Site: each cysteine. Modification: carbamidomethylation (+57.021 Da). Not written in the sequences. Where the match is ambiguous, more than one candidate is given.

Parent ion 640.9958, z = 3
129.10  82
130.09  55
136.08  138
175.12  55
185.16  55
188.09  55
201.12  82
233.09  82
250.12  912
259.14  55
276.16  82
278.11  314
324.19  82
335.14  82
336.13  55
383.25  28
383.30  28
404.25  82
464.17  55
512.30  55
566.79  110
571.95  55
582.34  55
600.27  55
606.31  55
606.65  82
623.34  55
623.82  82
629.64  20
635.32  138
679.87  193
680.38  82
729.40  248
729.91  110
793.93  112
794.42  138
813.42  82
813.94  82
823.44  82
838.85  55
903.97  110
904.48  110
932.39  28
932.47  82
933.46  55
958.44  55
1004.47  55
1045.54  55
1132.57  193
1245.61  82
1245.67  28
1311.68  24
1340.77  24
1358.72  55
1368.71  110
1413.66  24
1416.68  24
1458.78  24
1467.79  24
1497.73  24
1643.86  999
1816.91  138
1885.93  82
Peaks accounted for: y1-H2O = 129.10 | immonium Y = 136.08 | internal LS = 201.12 | a2 = 250.12 | b2 = 278.11 | b3 = 335.14 | y3 = 404.25 | b4 = 464.17 | y9++ = 566.79 | y10++ = 623.34 | precursor-NH3+++ = 635.32 | y11++ = 679.87 | y12++ = 729.40 | y13++ = 793.93 | y14-H2O++ = 813.42 | y15++ = 903.97 | y8 = 1045.54 | y9 = 1132.57 | y11 = 1358.72 | y14 = 1643.86
Possible peptides:
* NYGEVLLSLEHFDKEK 0.99
Intensity explained: 61% | Bonds covered: 9 of 15 | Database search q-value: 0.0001 | Neutral mass: 1919.966 Da

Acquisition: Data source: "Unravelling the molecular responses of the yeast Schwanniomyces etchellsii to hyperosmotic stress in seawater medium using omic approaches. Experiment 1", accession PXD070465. Sample conditions: organism: Schwanniomyces etchellsii; strain: CECT 11406; material: yeast cells. Peptides were produced with trypsin as the protease. Spectra from TripleTOF 6600+.